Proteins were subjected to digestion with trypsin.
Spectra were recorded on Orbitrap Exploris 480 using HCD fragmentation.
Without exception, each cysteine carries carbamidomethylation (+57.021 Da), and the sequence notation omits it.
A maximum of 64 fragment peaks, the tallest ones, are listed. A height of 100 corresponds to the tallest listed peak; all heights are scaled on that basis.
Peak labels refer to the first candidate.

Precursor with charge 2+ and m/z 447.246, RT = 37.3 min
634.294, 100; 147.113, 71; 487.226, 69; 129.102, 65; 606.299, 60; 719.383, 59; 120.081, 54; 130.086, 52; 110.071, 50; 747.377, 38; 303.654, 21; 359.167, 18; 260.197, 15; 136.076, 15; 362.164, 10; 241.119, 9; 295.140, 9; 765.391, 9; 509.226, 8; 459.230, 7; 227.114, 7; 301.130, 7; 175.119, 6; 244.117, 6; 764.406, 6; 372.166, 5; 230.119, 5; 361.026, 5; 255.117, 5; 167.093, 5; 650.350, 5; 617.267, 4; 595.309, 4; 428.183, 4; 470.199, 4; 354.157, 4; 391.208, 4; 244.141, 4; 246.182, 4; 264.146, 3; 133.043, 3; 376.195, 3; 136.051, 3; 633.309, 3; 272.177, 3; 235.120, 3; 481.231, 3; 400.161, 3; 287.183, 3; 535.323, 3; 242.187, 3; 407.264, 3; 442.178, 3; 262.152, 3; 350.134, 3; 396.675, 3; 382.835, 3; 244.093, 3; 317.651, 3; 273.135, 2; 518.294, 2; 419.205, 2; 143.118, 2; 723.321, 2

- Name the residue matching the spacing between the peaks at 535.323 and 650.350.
  They sit 115.027 apart, and that matches aspartate (D) (residue mass 115.027).

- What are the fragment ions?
  120.081 immonium F, 129.102 y1-18, 130.086 y1-17, 147.113 y1, 227.114 b2-17, 242.187 y2-18, 244.093 int. DQ, 244.117 b4(2+), 244.141 b2, 260.197 y2, 317.651 b5(2+), 359.167 b3, 407.264 y3, 459.230 a4, 470.199 b4-17, 487.226 b4, 518.294 y4-17, 535.323 y4, 606.299 a5, 617.267 b5-17, 634.294 b5, 650.350 y5, 719.383 a6, 747.377 b6

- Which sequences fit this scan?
  * SRDQFLK (confidence 0.98)

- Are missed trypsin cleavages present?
  1 missed, following R2.

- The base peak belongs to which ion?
  The peak at m/z 634.294 comes from b5, that is, the first 5 residues (SRDQF), charge 1+.